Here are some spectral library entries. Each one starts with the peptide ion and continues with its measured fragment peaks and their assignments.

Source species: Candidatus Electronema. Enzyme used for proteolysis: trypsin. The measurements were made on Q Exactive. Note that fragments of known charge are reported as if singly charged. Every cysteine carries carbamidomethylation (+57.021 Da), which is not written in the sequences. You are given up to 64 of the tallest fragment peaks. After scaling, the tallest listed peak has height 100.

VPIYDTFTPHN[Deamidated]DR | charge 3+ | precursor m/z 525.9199
110.072	10	immonium H
120.081	100	immonium F
123.081	6	?
129.103	19	?
130.086	6	?
136.076	80	immonium Y
141.066	5	?
143.118	28	?
144.081	6	?
147.113	11	?
157.133	12	?
158.092	4	y_1-NH3
159.077	6	?
159.092	9	?
159.113	10	?
169.133	20	a_2
171.113	5	?
173.129	11	?
175.119	56	y_1
183.149	74	int(PI-CO)
185.164	5	?
187.108	9	?
187.144	4	?
197.128	24	b_2
201.123	21	?
211.144	25	int(PI)
215.139	9	?
217.081	6	int(DT)
219.149	6	?
221.129	8	int(TF-CO)
228.134	6	?
233.165	21	?
235.119	6	int(PH)
235.145	6	?
239.088	11	?
242.150	6	?
249.122	21	int(TF)
249.160	16	?
251.101	14	int(YD-CO)
261.157	6	?
279.096	13	int(YD)
290.145	95	y_2
295.148	5	?
310.173	6	?
320.147	21	y_5²⁺
362.134	4	int(YDT-H2O)
373.175	5	?
380.147	8	int(YDT)
405.173	47	y_3
516.310	4	?
542.233	10	y_4
565.309	19	?
604.326	12	?
615.380	6	?
638.320	7	?
639.283	66	y_5
664.377	6	?
740.330	15	y_6
765.425	49	?
789.429	7	?
811.341	9	?
865.483	7	?
988.448	7	y_8
1103.476	11	y_9
Assignment confidence: secure

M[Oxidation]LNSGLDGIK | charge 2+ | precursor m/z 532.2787
74.061	17	?
84.045	10	?
84.081	22	immonium K-NH3
86.097	100	immonium L/I
87.056	7	immonium N
88.040	2	immonium D
91.058	2	?
100.075	2	?
101.071	7	?
102.055	6	?
110.071	16	?
115.086	3	?
120.081	29	?
124.112	4	?
129.066	2	?
129.102	34	y_1-H2O
130.032	3	?
130.086	18	y_1-NH3
136.075	25	?
141.102	6	?
143.118	8	?
145.097	10	?
147.112	31	y_1
148.043	2	?
149.045	12	?
157.133	4	?
158.093	2	?
159.076	3	?
159.091	5	?
167.055	9	?
169.133	34	?
171.112	6	?
173.092	9	?
173.128	3	?
175.118	14	?
183.112	3	?
183.149	3	?
185.164	2	?
187.144	5	?
197.127	9	b_2-CH4SO
201.123	3	?
202.082	2	?
219.148	3	?
221.084	27	?
225.043	24	?
233.131	41	a_2
235.119	3	?
239.094	28	?
260.196	2	y_2
261.126	7	b_2
281.049	3	?
299.061	13	?
311.170	3	b_3-CH4SO
317.218	20	y_3
333.192	4	?
335.133	2	?
373.169	2	int(SGLD)
432.244	7	y_4
463.748	3	?
602.348	5	y_6
689.378	12	y_7
778.373	2	?
786.397	4	y_8-NH3
803.422	13	y_8
Assignment confidence: secure